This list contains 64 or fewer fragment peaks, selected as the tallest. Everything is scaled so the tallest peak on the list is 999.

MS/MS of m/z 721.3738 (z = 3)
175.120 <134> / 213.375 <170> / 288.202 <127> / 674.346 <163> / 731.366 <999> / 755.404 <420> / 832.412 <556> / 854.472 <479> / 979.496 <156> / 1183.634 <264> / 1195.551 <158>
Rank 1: VDDRGVLVLSEFTGAADELR [90%]
Modifications: none | Monoisotopic mass: 2161.1015 Da | Error: -0.9 ppm | Share of listed intensity explained: 95% | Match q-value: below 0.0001
Peak annotations:
175.120 <134> <y1> / 213.375 <170> <?> / 288.202 <127> <y2> / 674.346 <163> <y6> / 731.366 <999> <y7> / 755.404 <420> <b7> / 832.412 <556> <y8> / 854.472 <479> <b8> / 979.496 <156> <y9> / 1183.634 <264> <b11> / 1195.551 <158> <y11>

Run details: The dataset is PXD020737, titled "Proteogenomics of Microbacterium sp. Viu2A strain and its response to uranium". The sample was sourced from Microbacterium sp. Experimental condition: strain: Viu2A. The peptides result from digestion with trypsin. The data come from Q Exactive HF.